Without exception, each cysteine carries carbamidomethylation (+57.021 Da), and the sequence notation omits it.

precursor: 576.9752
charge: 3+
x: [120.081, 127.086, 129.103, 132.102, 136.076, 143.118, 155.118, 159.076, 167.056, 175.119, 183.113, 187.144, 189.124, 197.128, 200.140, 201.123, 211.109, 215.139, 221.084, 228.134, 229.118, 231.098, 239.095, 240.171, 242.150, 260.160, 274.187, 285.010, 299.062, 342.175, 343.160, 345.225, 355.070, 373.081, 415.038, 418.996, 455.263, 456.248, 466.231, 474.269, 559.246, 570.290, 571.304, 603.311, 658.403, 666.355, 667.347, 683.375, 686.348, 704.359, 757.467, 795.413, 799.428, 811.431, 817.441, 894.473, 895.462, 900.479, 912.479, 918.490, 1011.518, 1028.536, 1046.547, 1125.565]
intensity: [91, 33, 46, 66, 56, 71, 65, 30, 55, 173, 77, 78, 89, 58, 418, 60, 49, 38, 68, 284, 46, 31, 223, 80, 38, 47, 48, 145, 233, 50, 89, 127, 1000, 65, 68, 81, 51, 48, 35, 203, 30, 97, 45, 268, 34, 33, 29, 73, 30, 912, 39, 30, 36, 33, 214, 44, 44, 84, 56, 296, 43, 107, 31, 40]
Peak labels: y1 = 175.119 | y2 = 274.187 | y3 = 345.225 | y4 = 474.269 | y5 = 603.311 | y6 = 704.359 | y7 = 817.441 | y8 = 918.490 | y9 = 1046.547 | b2 = 228.134 | b3 = 342.175 | b4 = 455.263 | b5 = 570.290 | b6 = 683.375 | b7 = 811.431 | b8 = 912.479 | y6-18 = 686.348 | y7-18 = 799.428 | y8-18 = 900.479 | y9-18 = 1028.536 | b2-17 = 211.109 | b8-18 = 894.473 | b8-17 = 895.462 | a2 = 200.140 | precursor-17(3+) = 571.304 | internal TL-28 = 187.144 | internal TL-18 = 197.128 | internal LD-28 = 201.123 | internal TL = 215.139 | internal LD = 229.118 | internal TE = 231.098 | internal LQ = 242.150 | internal NLD = 343.160 | internal LNLD = 456.248
First choice: NLNLDLQTLTEEAVR
Confidence in the match: near certain, 99%
Modifications: none | Precursor mass error: -0.9 ppm | Share of listed intensity explained: 59% | Bond coverage: 13 of 14 | Measured neutral mass: 1727.904 Da

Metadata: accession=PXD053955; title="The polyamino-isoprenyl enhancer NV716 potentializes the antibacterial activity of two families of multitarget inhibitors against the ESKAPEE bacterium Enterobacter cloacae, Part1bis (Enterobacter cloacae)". Sample source (organism): Enterobacter cloacae. Experimental condition: strain: ATCC 23355; material: cell lysate; extract: streptavidin enrichment of click-labelled proteins. Proteolysis was carried out with trypsin. MS instrument: Q Exactive Plus. The peak lists were processed by MaxQuant, which moves fragments of known charge to their 1+ m/z.